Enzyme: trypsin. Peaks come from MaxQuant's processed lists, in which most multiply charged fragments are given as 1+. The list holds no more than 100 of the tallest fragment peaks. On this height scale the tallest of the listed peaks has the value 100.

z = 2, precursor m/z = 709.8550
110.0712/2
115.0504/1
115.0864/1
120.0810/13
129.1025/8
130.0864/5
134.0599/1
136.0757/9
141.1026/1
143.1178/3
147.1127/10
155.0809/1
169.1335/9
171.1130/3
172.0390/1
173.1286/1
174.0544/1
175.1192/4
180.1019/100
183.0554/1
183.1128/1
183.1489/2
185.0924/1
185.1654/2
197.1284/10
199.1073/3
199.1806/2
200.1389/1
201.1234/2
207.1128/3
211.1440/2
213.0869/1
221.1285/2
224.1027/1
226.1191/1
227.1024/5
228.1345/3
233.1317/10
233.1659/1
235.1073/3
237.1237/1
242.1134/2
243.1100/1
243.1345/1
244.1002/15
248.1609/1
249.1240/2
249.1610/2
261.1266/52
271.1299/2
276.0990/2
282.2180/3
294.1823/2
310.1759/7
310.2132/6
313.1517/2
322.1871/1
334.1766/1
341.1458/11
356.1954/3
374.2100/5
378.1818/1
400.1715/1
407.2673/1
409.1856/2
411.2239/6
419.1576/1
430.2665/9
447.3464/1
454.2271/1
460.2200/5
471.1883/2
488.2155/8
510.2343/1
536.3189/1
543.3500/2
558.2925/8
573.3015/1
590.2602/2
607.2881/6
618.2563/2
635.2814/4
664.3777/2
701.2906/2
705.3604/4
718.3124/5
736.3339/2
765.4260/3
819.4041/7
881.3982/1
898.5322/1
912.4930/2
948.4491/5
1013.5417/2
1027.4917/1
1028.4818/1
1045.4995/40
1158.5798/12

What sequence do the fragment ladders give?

Precursor m/z 709.8550 at 2+ works out to 1417.695 Da neutral mass.

y series (read from the C-terminus; start 19.018, water plus a proton):
y1 147.1127: +128.0949 = K
y2 310.1759: +163.0632 = Y
y3 411.2239: +101.0480 = T
y4 558.2925: +147.0686 = F
y5 705.3604: +147.0679 = F
y6 819.4041: +114.0437 = N
y7 948.4491: +129.0450 = E
y8 1045.4995: +97.0504 = P
y9 1158.5798: +113.0803 = L/I
Last y ion to whole peptide (MH+): 260.12 = maybe L/I + M(+15.99), or P + Y; order not shown

b ions read from the N-terminal end; the starting point is a proton (1.007):
b2 261.1266: +260.1193 = maybe L/I + M(+15.99), or P + Y; order not shown
b3 374.2100: +113.0834 = L/I

That gives (260.1193 Da)LPENFFTYK; these steps do not settle the rest. L is written for L/I.

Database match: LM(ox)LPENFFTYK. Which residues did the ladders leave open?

260.1193 Da is LM(ox), whose residues add up to 260.119.
Total: 1417.695 Da calculated, 1417.695 Da from the precursor.

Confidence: 0.99
Matched peaks: 147.1127: y1, 310.1759: y2, 411.2239: y3, 558.2925: y4, 705.3604: y5, 819.4041: y6, 948.4491: y7, 1045.4995: y8, 1158.5798: y9, 261.1266: b2, 374.2100: b3, 129.1025: y1-H2O, 130.0864: y1-NH3, 1027.4917: y8-H2O, 197.1284: b2-CH4SO, 310.2132: b3-CH4SO, 407.2673: b4-CH4SO, 233.1317: a2, 341.1458: internal PEN, 409.1856: internal NFF, 454.2271: internal LPEN, 488.2155: internal PENF, 510.2343: internal NFFT, 635.2814: internal PENFF, 736.3339: internal PENFFT, 120.0810: immonium F, 136.0757: immonium Y